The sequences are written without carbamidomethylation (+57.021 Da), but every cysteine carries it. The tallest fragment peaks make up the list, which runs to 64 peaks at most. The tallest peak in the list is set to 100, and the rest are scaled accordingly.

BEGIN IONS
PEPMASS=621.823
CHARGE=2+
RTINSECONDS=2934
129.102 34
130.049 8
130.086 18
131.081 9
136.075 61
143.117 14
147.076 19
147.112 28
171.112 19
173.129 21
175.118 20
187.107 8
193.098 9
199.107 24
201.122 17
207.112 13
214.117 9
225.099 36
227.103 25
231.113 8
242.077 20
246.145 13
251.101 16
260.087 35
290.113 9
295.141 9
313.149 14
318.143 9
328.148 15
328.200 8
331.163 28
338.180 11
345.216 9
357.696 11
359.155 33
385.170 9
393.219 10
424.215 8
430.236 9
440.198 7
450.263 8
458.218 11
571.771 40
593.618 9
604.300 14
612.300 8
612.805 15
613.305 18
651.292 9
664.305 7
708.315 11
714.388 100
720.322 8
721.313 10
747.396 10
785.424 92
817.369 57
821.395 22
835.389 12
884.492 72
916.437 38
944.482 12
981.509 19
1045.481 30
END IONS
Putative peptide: GSDVVAPNGALSR (high, 99%)
PTMs: none | Chemical formula: C51H87N17O19 | Calculated monoisotopic mass: 1241.6364 Da | Intensity explained: 33% | From protein: Zinc fingers and homeoboxes protein 2 (Zhx2, G3IPD2) | Position in protein: 601-613 | Stretches of unproven order: G1-D3, P7-S12
Annotation:
175.118	y1
714.388	y7
357.696	y7²⁺
785.424	y8
393.219	y8²⁺
884.492	y9
260.087	b3
359.155	b4
242.077	b3-H2O
331.163	a4
613.305	prec-NH3²⁺
Likely interfering peptide: TPEVGGYTYEK (2+, m/z 622.29): y1 147.112, b2 199.107, b3 328.148, y7 817.369, y8 916.437, y9 1045.481

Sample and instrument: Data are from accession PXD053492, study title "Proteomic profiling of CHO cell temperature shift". The sample is from Cricetulus griseus. Recorded for this sample: strain: CHO-K1 (monoclonal antibody producing); material: cells; medium: SFM-II; treatment: 37 °C (no shift). Protease used: trypsin. Note that the data were acquired on Orbitrap Eclipse with HCD fragmentation.